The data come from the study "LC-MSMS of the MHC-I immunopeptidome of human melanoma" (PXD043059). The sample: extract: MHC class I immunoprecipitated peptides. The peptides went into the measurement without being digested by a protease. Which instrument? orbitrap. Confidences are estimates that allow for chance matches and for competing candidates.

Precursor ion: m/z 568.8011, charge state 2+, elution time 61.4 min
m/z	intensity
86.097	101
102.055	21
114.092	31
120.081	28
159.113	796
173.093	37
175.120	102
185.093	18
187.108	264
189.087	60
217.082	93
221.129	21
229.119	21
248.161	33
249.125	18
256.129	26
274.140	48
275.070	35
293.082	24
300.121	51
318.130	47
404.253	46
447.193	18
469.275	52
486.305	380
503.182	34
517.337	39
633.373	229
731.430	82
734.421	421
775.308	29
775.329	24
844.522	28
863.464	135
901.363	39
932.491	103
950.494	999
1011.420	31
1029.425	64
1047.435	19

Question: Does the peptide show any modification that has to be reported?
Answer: The answer is no.

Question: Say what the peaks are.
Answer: imm. L/I = 86.097, imm. E = 102.055, imm. F = 120.081, a2 = 159.113, y1 = 175.120, b2 = 187.108, SE-28 internal = 189.087, SE internal = 217.082, TF-28 internal = 221.129, TF internal = 249.125, b3-18 = 256.129, b3 = 274.140, SET-18 internal = 300.121, SET internal = 318.130, y4-17 = 469.275, y4 = 486.305, y5 = 633.373, y6 = 734.421, y7 = 863.464, y8-18 = 932.491, y8 = 950.494

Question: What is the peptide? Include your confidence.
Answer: SVSETFPTLR (confidence 0.99)

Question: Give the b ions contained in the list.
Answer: b2 and b3.

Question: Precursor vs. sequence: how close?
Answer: By calculation the m/z is 568.8009, which means an error of +0.3 ppm.

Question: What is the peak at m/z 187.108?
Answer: What appears at m/z 187.108 is b2, namely the first 2 residues (SV), charge 1+.

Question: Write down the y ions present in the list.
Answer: y1, y4, y5, y6, y7 and y8.